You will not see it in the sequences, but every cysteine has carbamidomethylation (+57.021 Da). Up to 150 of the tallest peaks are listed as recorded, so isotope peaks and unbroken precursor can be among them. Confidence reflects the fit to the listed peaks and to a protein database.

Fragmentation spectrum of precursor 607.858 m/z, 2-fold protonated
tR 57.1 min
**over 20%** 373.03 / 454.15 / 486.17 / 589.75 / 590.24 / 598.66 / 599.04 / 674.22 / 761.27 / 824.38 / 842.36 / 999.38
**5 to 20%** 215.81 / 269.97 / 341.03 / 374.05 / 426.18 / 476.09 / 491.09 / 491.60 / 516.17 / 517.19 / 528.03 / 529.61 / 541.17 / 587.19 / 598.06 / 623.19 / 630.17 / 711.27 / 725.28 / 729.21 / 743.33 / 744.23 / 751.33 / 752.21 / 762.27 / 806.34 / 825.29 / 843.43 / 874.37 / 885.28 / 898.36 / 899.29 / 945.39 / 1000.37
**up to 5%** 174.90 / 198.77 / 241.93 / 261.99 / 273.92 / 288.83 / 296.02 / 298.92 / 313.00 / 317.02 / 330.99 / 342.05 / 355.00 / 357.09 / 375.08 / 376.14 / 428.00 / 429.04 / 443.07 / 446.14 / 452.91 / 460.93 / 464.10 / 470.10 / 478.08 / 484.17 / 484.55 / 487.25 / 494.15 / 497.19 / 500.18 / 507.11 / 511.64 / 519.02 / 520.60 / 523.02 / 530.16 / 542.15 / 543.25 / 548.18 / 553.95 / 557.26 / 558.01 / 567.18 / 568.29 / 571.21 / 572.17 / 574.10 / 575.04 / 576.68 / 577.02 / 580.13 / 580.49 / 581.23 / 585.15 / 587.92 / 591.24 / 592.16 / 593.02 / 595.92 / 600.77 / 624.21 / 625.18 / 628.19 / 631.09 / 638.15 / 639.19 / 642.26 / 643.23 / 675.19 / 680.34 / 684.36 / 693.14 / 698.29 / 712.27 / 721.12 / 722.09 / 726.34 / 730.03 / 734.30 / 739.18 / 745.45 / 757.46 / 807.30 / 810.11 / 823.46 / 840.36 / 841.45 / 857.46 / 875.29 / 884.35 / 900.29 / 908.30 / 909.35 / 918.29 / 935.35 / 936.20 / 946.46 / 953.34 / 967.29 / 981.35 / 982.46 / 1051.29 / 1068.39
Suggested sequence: GVIAISSTLPTR
Chance of being right: 99%
Formula: C53H95N15O17
Monoisotopic mass: 1213.7030 Da
Neutral mass: 1213.701 Da
Residues the ladder does not order: G1-V2, P10-T11
Ions assigned: y1 (174.90), b3 (269.97), b4 (341.03), y3 (373.03), y3+i (374.05), a5 (426.18), b5 (454.15), y4 (486.17), y4+i (487.25), y10(2+) (529.61), b6 (541.17), b6+i (542.15), y5 (587.19), precursor-H2O(2+) (598.66), b7 (628.19), y6 (674.22), y6+i (675.19), b8-H2O (711.27), b8-H2O+i (712.27), b8 (729.21), b8+i (730.03), y7-H2O (743.33), y7 (761.27), y7+i (762.27), b9-H2O (824.38), b9-H2O+i (825.29), b9 (842.36), b9+i (843.43), y8 (874.37), y8+i (875.29), y9 (945.39), y9+i (946.46)

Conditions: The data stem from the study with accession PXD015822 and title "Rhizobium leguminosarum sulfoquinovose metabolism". Source species: Rhizobium cf. leguminosarum. Sample details: material: whole cell lysate; treatment: sulfoquinovose. Enzyme: trypsin. Run on LTQ Orbitrap Elite, fragmented with CID. Fragment masses are of low resolution, good to about 0.5 m/z.